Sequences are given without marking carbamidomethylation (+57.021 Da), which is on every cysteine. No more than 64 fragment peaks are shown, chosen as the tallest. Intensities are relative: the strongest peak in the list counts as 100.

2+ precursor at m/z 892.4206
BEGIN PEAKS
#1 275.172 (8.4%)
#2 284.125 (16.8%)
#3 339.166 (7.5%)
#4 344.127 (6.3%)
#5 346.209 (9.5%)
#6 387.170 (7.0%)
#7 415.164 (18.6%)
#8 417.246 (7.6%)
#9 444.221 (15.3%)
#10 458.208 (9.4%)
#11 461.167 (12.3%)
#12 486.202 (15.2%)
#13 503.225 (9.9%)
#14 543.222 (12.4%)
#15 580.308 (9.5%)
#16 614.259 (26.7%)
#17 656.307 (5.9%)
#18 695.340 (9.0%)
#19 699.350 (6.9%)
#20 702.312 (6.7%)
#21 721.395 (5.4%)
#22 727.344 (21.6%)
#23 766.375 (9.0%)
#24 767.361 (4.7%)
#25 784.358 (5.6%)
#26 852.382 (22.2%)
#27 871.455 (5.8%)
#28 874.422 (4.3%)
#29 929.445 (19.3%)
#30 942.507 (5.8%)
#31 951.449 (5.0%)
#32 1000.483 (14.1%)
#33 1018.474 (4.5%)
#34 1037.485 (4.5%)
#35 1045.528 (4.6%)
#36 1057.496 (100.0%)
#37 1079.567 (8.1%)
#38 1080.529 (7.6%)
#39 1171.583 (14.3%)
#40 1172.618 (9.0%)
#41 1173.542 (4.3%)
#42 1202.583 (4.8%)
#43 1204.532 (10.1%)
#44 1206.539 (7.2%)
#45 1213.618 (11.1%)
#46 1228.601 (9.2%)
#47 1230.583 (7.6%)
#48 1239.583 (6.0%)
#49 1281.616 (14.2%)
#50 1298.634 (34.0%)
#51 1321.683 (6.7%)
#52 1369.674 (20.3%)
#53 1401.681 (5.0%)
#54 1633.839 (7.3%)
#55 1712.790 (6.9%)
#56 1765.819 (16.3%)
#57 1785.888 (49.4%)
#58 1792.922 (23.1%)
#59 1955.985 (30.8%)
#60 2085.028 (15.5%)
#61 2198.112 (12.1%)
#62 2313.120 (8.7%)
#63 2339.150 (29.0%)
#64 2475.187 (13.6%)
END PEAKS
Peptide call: APDMAQIGAYADYAAAGK
Chance of being right: 99%
Chemical formula: C78H118N20O26S; Organism: Streptomyces rimosus; Precursor neutral mass: 1782.827 Da
Identified fragments: 1057.496 y11, 1298.634 y13, 614.259 b6, 727.344 b7, 1369.674 y14, 929.445 y9, 415.164 b4, 284.125 b3, 486.202 b5, 1281.616 y13-NH3, 1000.483 y10, 543.222 int PDMAQ, 1204.532 b12, 580.308 y6, 346.209 y4, 458.208 a5, 766.375 y8, 695.340 y7, 275.172 y3, 417.246 y5, 387.170 a4, 1712.790 y17, 699.350 a7, 344.127 int PDM, 656.307 int PDMAQI, 784.358 b8, 1018.474 b10

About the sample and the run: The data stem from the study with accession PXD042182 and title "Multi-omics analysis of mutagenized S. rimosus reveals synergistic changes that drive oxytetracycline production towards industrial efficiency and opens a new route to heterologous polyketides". Sample source (organism): Streptomyces rimosus subsp. rimosus. Sample details: material: cells. Enzymatic digestion was performed using trypsin. Instrument of acquisition: Q Exactive HF. Fragment peaks have been charge-reduced to 1+ wherever their charge could be determined.